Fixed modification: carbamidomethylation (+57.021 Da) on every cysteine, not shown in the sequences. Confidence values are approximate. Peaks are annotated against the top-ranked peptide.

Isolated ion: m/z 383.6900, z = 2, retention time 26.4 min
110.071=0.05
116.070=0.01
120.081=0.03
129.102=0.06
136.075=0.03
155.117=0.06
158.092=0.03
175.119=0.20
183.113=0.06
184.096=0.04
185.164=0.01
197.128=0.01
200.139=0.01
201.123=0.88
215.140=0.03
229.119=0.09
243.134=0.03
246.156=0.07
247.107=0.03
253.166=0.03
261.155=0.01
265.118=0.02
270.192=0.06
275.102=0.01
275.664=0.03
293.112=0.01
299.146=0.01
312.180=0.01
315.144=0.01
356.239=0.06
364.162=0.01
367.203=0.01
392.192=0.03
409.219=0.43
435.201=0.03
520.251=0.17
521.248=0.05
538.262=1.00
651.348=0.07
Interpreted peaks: 175.119 y1+ +R | 246.156 y2+ +A | 409.219 y3+ +Y | 538.262 y4+ +E | 651.348 y5+ +L | 229.119 b2+ +N[Deamidated]L | 158.092 y1-NH3+ | 392.192 y3-NH3+ | 520.251 y4-H2O+ | 201.123 a2+ | 215.140 int(LE-CO) | 243.134 int(LE) | 265.118 int(EY-CO) | 275.102 int(EY-H2O) | 293.112 int(EY) | 136.075 immonium Y
Rank 1: N[Deamidated]LEYAR (99%)
Modifications: deamidation on N1; Molecular formula: C33H51N9O12; Mass error: -0.4 ppm; Intensity explained: 81%; Organism: Homo sapiens; Neutral mass: 765.365 Da

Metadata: The origin of the sample is Homo sapiens. Proteins were cut into peptides with trypsin. Fragmentation method: HCD.